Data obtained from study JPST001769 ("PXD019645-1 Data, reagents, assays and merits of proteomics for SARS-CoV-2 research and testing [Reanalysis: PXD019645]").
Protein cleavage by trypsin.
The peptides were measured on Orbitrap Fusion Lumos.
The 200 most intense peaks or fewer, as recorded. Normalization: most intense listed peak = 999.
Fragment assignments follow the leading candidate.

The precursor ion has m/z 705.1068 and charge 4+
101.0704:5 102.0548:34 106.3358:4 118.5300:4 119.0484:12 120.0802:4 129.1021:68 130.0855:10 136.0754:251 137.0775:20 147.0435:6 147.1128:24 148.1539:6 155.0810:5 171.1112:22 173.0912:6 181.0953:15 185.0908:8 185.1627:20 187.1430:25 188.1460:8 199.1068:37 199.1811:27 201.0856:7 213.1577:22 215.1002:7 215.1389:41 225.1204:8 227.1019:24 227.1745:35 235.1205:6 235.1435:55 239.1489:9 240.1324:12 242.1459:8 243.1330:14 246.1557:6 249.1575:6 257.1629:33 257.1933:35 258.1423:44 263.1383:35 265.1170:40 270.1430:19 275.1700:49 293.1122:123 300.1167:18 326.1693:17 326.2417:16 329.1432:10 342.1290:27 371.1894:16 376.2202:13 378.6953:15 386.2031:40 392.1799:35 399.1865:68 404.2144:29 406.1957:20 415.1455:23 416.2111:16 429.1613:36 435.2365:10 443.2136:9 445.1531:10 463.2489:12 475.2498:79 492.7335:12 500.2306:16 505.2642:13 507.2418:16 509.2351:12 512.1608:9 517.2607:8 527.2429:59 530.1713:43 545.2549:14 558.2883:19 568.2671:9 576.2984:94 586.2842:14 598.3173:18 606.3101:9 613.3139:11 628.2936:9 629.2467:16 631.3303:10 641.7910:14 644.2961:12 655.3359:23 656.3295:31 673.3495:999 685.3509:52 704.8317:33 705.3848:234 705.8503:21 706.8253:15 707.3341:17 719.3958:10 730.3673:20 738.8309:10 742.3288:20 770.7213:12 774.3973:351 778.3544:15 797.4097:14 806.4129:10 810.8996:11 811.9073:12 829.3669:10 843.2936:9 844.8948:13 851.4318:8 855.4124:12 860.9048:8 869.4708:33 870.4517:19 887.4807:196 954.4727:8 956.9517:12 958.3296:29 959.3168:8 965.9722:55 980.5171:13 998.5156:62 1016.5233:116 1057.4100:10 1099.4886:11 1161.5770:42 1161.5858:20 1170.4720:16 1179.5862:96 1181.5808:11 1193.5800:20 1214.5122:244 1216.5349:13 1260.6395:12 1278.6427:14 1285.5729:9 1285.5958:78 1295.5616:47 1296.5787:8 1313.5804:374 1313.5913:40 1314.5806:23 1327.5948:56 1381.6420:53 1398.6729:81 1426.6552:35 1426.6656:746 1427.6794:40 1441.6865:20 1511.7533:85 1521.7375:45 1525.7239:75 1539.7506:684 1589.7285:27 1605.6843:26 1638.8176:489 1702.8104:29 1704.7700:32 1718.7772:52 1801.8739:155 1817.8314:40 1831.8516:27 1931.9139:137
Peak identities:
147.1128 → y(1) +K
275.1700 → y(2) +Q
404.2144 → y(3) +E
475.2498 → y(4) +A
576.2984 → y(5) +T
673.3495 → y(6) +P
774.3973 → y(7) +T
887.4807 → y(8) +L
1016.5233 → y(9) +E
1179.5862 → y(10) +Y
1278.6427 → y(11) +V
257.1933 → b(2) +KK
129.1021 → b(2)(2+)
242.1459 → b(4)(2+) +PE
598.3173 → b(5) +D
685.3509 → b(6) +S
492.7335 → b(9)(2+) +PSD
1099.4886 → b(10) +D
1214.5122 → b(11) +D
1313.5804 → b(12) +V
1426.6656 → b(13) +L
1539.7506 → b(14) +I
1638.8176 → b(15) +V
1801.8739 → b(16) +Y
965.9722 → b(17)(2+) +E
130.0855 → y(1)-NH3
258.1423 → y(2)-NH3
386.2031 → y(3)-H2O
558.2883 → y(5)-H2O
655.3359 → y(6)-H2O
656.3295 → y(6)-NH3
378.6953 → y(7)-H2O(2+)
869.4708 → y(8)-H2O
870.4517 → y(8)-NH3
435.2365 → y(8)-H2O(2+)
998.5156 → y(9)-H2O
1161.5770 → y(10)-H2O
1260.6395 → y(11)-H2O
1295.5616 → b(12)-H2O
1521.7375 → b(14)-H2O
810.8996 → b(15)-H2O(2+)
956.9517 → b(17)-H2O(2+)
1285.5958 → a(12)
1398.6729 → a(13)
1511.7533 → a(14)
155.0810 → int TA-H2O
171.1112 → int TP-CO
173.0912 → int TA
181.0953 → int TP-H2O
185.0908 → int SP
185.1627 → int VL-CO
187.1430 → int LT-CO
199.1068 → int TP
199.1811 → int LI-CO
201.0856 → int AE
213.1577 → int VL
215.1002 → int DV
215.1389 → int LT
227.1019 → int PE
227.1745 → int LI
235.1435 → int VY-CO
243.1330 → int EL
263.1383 → int VY
265.1170 → int YE-CO
270.1430 → int PTA
293.1122 → int YE
300.1167 → int DSP
326.2417 → int VLI
329.1432 → int AEQ
342.1290 → int PED
371.1894 → int TPTA
376.2202 → int IVY
392.1799 → int VYE
399.1865 → int PTAE
406.1957 → int YEL
415.1455 → int PSDD
429.1613 → int PEDS
443.2136 → int DDVL
445.1531 → int DDDV
505.2642 → int IVYE
507.2418 → int YELT
527.2429 → int PTAEQ
530.1713 → int PSDDD
101.0704 → Q immonium
102.0548 → E immonium
136.0754 → Y immonium
137.0775 → Y immonium M+1
188.1460 → int LT-CO M+1
1314.5806 → b(12) M+1
1427.6794 → b(13) M+1
Top candidate: KKPEDSPSDDDVLIVYELTPTAEQK, 0.99
PTMs: none
Precursor error: +0.5 ppm
Explained intensity: 81%
Bonds covered: 20 of 24
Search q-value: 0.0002
Measured neutral mass: 2816.398 Da